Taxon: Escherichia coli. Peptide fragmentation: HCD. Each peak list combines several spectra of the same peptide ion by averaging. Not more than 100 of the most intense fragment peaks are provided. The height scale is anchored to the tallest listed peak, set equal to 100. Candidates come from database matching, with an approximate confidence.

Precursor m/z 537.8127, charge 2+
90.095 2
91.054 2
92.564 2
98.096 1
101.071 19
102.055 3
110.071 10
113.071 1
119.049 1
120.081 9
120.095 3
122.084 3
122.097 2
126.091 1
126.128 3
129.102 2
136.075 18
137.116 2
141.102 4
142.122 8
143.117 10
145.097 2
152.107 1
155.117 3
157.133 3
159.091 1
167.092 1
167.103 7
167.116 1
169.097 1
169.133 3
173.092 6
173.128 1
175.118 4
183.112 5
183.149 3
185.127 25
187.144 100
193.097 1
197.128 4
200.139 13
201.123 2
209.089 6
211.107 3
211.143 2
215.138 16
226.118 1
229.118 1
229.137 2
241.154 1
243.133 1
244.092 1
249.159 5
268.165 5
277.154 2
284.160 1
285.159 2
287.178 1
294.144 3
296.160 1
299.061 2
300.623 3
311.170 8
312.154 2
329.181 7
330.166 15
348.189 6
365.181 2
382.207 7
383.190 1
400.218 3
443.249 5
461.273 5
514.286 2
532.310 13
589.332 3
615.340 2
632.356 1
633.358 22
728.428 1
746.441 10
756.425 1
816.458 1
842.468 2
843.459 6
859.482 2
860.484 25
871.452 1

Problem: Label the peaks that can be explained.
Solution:
| m/z | ion |
|---|---|
| 185.127 | y1 |
| 348.189 | y2 |
| 461.273 | y3 |
| 532.310 | y4 |
| 633.358 | y5 |
| 746.441 | y6 |
| 860.484 | y7 |
| 215.138 | b2 |
| 329.181 | b3 |
| 167.116 | y1-H2O |
| 728.428 | y6-H2O |
| 842.468 | y7-H2O |
| 843.459 | y7-NH3 |
| 197.128 | b2-H2O |
| 311.170 | b3-H2O |
| 312.154 | b3-NH3 |
| 187.144 | a2 |
| 145.097 | internal TA-CO |
| 173.092 | internal TA |
| 249.159 | internal LY-CO |
| 277.154 | internal LY |
| 400.218 | internal NLTA |
| 136.075 | immonium Y |

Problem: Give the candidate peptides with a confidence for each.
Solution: TLNLTALYR(+10.01)
Chance of being right: 99%

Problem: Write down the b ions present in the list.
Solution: b2 and b3.